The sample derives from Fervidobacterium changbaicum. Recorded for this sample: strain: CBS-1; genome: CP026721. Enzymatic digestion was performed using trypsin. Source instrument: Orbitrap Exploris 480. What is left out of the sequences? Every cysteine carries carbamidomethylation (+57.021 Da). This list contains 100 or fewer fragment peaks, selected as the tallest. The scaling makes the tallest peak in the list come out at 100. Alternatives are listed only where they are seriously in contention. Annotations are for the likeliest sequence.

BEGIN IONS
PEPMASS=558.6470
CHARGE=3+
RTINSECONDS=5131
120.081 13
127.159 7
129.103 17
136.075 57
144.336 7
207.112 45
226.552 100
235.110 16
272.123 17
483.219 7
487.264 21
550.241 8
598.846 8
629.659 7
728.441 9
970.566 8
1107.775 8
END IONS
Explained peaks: 487.264 -> y4, 728.441 -> y6, 970.566 -> y8, 235.110 -> b2, 129.103 -> y1-H2O, 207.112 -> a2, 272.123 -> internal GVD, 136.075 -> Y immonium
Putative peptide: AYGVDVVEIKLPWGK (confidence 90%)
Modifications: none
Monoisotopic mass: 1672.9188 Da
Explained intensity: 53%
Protein match: Alanine--glyoxylate aminotransferase family protein (CBS1_01050, A0ABX5QQ07)
Precursor neutral mass: 1672.919 Da